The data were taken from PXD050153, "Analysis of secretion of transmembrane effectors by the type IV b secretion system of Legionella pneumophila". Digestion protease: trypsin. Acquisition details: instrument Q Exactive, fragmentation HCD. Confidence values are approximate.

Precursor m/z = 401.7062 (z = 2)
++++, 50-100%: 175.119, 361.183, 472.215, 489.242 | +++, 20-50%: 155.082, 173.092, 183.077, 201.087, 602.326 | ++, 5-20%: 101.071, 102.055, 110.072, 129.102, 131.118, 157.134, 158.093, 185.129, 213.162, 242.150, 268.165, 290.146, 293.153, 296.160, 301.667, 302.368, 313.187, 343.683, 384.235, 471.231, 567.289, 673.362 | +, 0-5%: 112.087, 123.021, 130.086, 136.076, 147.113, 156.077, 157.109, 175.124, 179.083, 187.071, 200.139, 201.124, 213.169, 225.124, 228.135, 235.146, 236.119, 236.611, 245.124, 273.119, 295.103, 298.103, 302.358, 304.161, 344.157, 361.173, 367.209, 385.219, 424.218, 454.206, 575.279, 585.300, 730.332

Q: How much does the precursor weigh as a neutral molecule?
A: The value is 801.398 Da, the product of (m/z − 1.00728) and 2.

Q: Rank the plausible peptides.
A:
1. EALQADR (0.99)

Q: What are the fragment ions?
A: immonium Q 101.071, a1+ 102.055, immonium R-NH3 112.087, y1-H2O+ 157.109, int AL-CO 157.134, y1-NH3+ 158.093, a2+ 173.092, y1+ 175.119, b2-H2O+ 183.077, int AL 185.129, int AD 187.071, b2+ 201.087, y4-H2O++ 236.119, y4-NH3++ 236.611, int LQ 242.150, y4++ 245.124, y2-NH3+ 273.119, y2+ 290.146, y5-NH3++ 293.153, b3-H2O+ 296.160, y5++ 301.667, int ALQ 313.187, y3-NH3+ 344.157, y3+ 361.183, b4-H2O+ 424.218, y4-H2O+ 471.231, y4-NH3+ 472.215, y4+ 489.242, y5-NH3+ 585.300, y5+ 602.326, y6+ 673.362

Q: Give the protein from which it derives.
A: Ribonuclease G (C3928_11690, A0A2S6EX17), residues 370 to 376; it is shared, with other genes numbering 5.